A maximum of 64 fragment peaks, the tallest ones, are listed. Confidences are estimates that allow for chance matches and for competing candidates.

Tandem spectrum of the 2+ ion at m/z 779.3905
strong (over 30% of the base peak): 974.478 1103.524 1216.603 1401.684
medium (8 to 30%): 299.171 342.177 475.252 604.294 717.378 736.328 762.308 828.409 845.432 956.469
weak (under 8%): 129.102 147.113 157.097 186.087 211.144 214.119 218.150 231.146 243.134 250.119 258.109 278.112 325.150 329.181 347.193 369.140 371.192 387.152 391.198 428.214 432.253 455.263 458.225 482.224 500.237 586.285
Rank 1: (carb)-IGQLEEQLEQEAK - 0.80
Precursor neutral mass: 1556.766 Da
Assigned peaks: [(147.113, "y1"), (218.150, "y2"), (347.193, "y3"), (475.252, "y4"), (604.294, "y5"), (717.378, "y6"), (845.432, "y7"), (974.478, "y8"), (1103.524, "y9"), (1216.603, "y10"), (1401.684, "y12"), (157.097, "b1"), (214.119, "b2"), (342.177, "b3"), (455.263, "b4"), (329.181, "y3-H2O"), (458.225, "y4-NH3"), (586.285, "y5-H2O"), (828.409, "y7-NH3"), (956.469, "y8-H2O"), (325.150, "b3-NH3"), (129.102, "a1"), (186.087, "internal-GQ"), (243.134, "internal-LE"), (258.109, "internal-EQ"), (299.171, "internal-GQL"), (369.140, "internal-EEQ-H2O"), (371.192, "internal-QLE"), (387.152, "internal-EEQ"), (428.214, "internal-GQLE"), (500.237, "internal-QLEE")]

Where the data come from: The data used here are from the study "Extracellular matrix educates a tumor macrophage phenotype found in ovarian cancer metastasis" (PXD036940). Sample organism: Homo sapiens. Sample details: clinical group: ovarian cancer metastasis; extract: ECM enrichment, urea solubilization, trypsin digest. The digest was prepared with trypsin. Analysis was carried out on Q Exactive.